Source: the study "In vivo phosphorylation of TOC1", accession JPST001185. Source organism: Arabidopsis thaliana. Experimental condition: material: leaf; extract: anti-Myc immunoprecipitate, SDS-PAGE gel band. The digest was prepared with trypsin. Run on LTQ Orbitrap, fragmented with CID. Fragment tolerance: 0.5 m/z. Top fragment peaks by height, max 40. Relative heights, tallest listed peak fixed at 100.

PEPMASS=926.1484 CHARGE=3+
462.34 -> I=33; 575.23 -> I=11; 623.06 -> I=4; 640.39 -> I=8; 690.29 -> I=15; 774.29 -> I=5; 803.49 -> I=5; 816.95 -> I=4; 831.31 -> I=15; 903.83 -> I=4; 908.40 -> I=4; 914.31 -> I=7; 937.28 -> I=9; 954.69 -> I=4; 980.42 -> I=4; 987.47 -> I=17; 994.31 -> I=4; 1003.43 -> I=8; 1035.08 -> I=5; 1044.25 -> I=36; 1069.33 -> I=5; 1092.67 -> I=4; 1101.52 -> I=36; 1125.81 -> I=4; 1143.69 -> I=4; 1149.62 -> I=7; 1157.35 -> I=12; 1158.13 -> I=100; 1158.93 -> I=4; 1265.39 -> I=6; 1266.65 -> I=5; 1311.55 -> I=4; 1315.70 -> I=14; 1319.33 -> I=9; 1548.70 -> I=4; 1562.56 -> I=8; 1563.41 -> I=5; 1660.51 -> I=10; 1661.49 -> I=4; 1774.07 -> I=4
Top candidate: [-17.0265]-QVIDALNAEGPDIDIILAEIDLPM[+15.9949]AK
ID confidence: high
Molecular formula: C123H202N28O42S | Matched intensity: 77% | Cleavages seen: 12 of 25 | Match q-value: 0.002 | Residues the ladder does not order: Q1-L6, N7-E9, P11-I13, D14-I15, A18-E19, P23-A25
Fragment matches: 462.34 -> y4 | 575.23 -> y5 | 690.29 -> y6 | 803.49 -> y7 | 1003.43 -> y9 | 623.06 -> b6 | 937.28 -> b9 | 994.31 -> b10 | 1319.33 -> b13 | 774.29 -> b15²⁺ | 1660.51 -> b16 | 831.31 -> b16²⁺ | 1774.07 -> b17 | 987.47 -> b19²⁺ | 1044.25 -> b20²⁺ | 1101.52 -> b21²⁺ | 1158.13 -> b22²⁺ | 1315.70 -> b25²⁺ | 1035.08 -> b20-H2O²⁺ | 1092.67 -> b21-H2O²⁺ | 1661.49 -> b16 M+1